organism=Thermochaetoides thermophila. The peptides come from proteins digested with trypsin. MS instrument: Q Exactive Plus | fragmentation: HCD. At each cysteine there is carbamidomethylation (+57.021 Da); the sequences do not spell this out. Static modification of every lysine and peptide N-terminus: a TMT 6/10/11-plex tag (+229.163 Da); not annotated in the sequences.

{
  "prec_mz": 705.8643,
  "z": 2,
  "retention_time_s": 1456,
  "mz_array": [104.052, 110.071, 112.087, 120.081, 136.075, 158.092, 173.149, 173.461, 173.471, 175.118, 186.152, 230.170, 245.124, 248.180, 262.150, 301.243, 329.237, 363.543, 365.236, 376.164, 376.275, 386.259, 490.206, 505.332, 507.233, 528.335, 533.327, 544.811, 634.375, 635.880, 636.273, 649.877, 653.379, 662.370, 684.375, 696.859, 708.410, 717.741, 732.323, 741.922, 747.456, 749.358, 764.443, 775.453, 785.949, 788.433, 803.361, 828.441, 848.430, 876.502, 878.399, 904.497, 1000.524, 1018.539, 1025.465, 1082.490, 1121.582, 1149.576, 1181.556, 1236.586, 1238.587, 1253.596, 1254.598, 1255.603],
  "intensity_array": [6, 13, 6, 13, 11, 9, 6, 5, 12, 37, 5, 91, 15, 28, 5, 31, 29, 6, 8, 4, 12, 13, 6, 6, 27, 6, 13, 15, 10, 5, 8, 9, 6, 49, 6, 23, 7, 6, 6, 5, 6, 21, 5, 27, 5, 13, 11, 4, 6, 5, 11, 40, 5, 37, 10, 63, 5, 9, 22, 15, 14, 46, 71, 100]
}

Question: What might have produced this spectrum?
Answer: VGFEIENMSR [99%]

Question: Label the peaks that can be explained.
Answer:
104.052: Imm-M
112.087: Imm-R-NH3
120.081: Imm-F
158.092: y1-NH3
175.118: y1
230.170: intact tag
245.124: y2-NH3
262.150: y2
301.243: a1
329.237: b1
376.164: y3-NH3
386.259: b2
490.206: y4-NH3
505.332: a3
507.233: y4
533.327: b3
634.375: a4
636.273: y5
662.370: b4
696.859: parent-H2O(2+)
747.456: a5
749.358: y6
775.453: b5
876.502: a6
878.399: y7
904.497: b6
1000.524: b7-H2O
1018.539: b7
1025.465: y8
1082.490: y9
1121.582: a8
1149.576: b8